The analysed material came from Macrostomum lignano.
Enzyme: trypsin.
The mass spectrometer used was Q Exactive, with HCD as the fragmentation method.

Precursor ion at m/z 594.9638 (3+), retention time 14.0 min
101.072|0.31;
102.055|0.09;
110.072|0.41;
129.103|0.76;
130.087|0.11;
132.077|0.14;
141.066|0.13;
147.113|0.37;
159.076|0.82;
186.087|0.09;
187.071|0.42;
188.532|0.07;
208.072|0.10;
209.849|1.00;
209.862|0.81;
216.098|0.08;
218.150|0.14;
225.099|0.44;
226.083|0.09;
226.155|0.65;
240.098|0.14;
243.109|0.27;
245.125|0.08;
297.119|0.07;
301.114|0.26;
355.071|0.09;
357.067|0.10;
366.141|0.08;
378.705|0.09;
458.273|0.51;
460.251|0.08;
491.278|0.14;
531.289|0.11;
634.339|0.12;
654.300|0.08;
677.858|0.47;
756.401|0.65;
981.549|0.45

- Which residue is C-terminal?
  Lysine, i.e. K.

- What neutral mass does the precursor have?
  A neutral mass of 1781.870 Da follows from (m/z − 1.00728) × 3.

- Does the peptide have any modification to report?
  No reportable modification.

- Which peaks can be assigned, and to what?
  y1 at 147.11, y2 at 218.15, y5 at 460.25, y6 at 531.29, y8 at 756.40, y8++ at 378.71, y10 at 981.55, y10++ at 491.28, y13++ at 634.34, y14++ at 677.86, b2 at 187.07, b3 at 301.11, y1-H2O at 129.10, y1-NH3 at 130.09, a2 at 159.08, int AGG at 186.09, int GGQ at 243.11, imm. Q at 101.07

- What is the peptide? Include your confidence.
  DANQSASQPKPQAGGQAK
Match confidence: secure

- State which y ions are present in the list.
  y1, y2, y5, y6, y8, y10, y13 and y14.

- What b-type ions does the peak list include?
  b2 and b3.